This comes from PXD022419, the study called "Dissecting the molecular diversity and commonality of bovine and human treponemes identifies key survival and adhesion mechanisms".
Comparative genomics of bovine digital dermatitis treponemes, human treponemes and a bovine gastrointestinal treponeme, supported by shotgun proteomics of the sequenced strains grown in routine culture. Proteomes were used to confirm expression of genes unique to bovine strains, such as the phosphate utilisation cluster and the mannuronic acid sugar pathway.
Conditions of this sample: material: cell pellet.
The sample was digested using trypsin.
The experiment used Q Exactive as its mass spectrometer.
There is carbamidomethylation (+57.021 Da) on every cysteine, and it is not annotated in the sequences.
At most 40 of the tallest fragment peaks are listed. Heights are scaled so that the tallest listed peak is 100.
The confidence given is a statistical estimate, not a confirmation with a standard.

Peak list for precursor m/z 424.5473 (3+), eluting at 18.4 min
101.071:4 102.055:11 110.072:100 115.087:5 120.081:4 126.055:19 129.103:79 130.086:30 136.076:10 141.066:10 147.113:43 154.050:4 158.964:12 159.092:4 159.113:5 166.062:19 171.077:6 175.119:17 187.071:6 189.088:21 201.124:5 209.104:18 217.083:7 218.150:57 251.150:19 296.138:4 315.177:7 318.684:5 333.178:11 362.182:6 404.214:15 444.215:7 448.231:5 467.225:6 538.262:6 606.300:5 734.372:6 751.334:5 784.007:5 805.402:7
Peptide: SEIHASGSVADAK, 0.99
Modifications: none
Elemental formula: C52H86N16O21
Calculated mass: 1270.6153 Da
Error: +3.7 ppm
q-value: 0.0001
Protein: Uncharacterized protein (HMPREF9195_01803, A0AA87NQP6)
Protein positions: 752-764
Ion assignments:
mz,ion
102.055,imm E
110.072,imm H
129.103,y1-H2O
130.086,y1-NH3
147.113,y1
187.071,internal AD
189.088,a2
201.124,y2-NH3
209.104,internal HA
217.083,b2
218.150,y2
251.150,internal IH
296.138,internal HAS
333.178,y3
404.214,y4
467.225,b4
538.262,b5
734.372,y8
751.334,b8-H2O
805.402,y9